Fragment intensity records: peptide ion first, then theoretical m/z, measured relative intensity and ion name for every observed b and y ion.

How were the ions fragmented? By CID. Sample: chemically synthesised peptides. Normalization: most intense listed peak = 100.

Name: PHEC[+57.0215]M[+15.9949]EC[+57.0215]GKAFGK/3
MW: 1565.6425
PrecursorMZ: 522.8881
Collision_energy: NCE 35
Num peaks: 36
147.113 1 y1
176.105 1 y3²⁺
182.584 1 b3²⁺
204.134 4 y2
211.624 1 y4²⁺
235.119 44 b2
262.600 1 b4²⁺
275.671 1 y5²⁺
304.182 3 y6²⁺
336.117 2 b5²⁺
351.203 6 y3
364.162 6 b3
384.197 15 y7²⁺
400.639 7 b6²⁺
422.240 12 y4
448.718 3 y8²⁺
480.654 4 b7²⁺
509.165 2 b8²⁺
550.335 3 y5
573.212 3 b9²⁺
602.251 28 y10²⁺
607.356 18 y6
608.731 7 b10²⁺
666.773 100 y11²⁺
671.228 6 b5
682.265 21 b11²⁺
710.776 22 b12²⁺
735.302 36 y12²⁺
767.387 8 y7
800.270 11 b6
896.429 3 y8
960.301 3 b7
1017.322 3 b8
1043.465 1 y9
1145.417 1 b9
1203.495 1 y10

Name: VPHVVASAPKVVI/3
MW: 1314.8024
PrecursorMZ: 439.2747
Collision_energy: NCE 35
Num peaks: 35
132.102 7 y1
197.128 1 b2
217.132 1 b4²⁺
231.170 1 y2
266.666 1 b5²⁺
278.197 24 y5²⁺
302.184 2 b6²⁺
313.715 3 y6²⁺
330.239 1 y3
334.187 1 b3
345.700 1 b7²⁺
357.231 3 y7²⁺
381.219 26 b8²⁺
392.750 2 y8²⁺
433.256 1 b4
442.284 1 y9²⁺
458.334 1 y4
491.818 1 y10²⁺
493.793 1 b10²⁺
532.324 3 b5
543.327 9 b11²⁺
555.386 54 y5
560.348 2 y11²⁺
592.861 100 b12²⁺
603.361 5 b6
608.874 2 y12²⁺
626.424 2 y6
690.393 2 b7
713.456 2 y7
761.430 7 b8
784.493 1 y8
858.483 1 b9
883.561 1 y9
986.578 1 b10
1085.647 1 b11

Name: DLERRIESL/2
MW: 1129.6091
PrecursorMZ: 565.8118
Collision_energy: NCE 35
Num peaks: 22
219.134 3 y2
229.118 1 b2
309.184 1 y5²⁺
335.685 5 b5²⁺
348.177 3 y3
358.161 1 b3
387.235 43 y6²⁺
392.227 2 b6²⁺
451.756 20 y7²⁺
456.749 15 b7²⁺
461.261 1 y4
500.265 19 b8²⁺
508.298 100 y8²⁺
514.262 2 b4
617.362 3 y5
670.363 1 b5
773.463 1 y6
783.447 1 b6
902.505 1 y7
912.490 1 b7
999.522 1 b8
1015.589 1 y8

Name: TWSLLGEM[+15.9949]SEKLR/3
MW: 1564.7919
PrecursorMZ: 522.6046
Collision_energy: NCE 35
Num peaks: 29
175.119 1 y1
208.653 1 y3²⁺
273.174 1 y4²⁺
288.134 16 b2
288.203 16 y2
375.166 1 b3
390.208 1 y6²⁺
416.298 1 y3
454.729 1 y7²⁺
483.240 9 y8²⁺
488.250 1 b4
539.782 7 y9²⁺
545.341 1 y4
596.324 7 y10²⁺
601.334 1 b5
632.373 1 y5
639.805 100 b11²⁺
639.840 100 y11²⁺
658.356 1 b6
696.347 1 b12²⁺
732.879 2 y12²⁺
779.408 1 y6
787.398 1 b7
908.451 1 y7
934.434 1 b8
965.472 1 y8
1078.556 1 y9
1150.509 1 b10
1191.640 1 y10

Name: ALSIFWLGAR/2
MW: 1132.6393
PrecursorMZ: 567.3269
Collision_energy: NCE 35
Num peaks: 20
175.119 8 y1
185.128 7 b2
246.156 12 y2
272.160 16 b3
301.674 1 y5²⁺
303.178 46 y3
375.208 4 y6²⁺
385.245 18 b4
416.262 23 y4
431.750 5 y7²⁺
475.266 15 y8²⁺
532.313 30 b5
602.341 63 y5
718.392 16 b6
749.409 100 y6
831.476 28 b7
862.493 22 y7
888.498 13 b8
949.525 64 y8
959.535 11 b9